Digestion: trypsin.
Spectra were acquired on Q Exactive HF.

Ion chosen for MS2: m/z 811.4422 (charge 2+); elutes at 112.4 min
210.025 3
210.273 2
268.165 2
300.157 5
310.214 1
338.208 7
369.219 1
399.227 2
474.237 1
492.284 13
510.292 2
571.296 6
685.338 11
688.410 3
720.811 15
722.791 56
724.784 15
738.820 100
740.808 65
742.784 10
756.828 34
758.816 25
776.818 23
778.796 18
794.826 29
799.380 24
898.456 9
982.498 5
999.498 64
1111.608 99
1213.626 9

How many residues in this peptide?
15 residues in total.

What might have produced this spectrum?
[-17.0265]-QLLATITVNNPNGQR
Confidence: high, 90%

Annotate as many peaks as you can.
310.214	a(3)
338.208	b(3)
474.237	y(4)
492.284	b(5)-H2O
510.292	b(5)
571.296	y(5)
685.338	y(6)
799.380	y(7)
898.456	y(8)
999.498	y(9)
1213.626	y(11)

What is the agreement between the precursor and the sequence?
The expected m/z is 811.4365, making the error +7.1 ppm.

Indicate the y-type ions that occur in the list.
y4, y5, y6, y7, y8, y9 and y11.

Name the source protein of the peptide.
Uncharacterized protein (CHLRE_03g196900v5, A8IWT7), residues 25 to 39.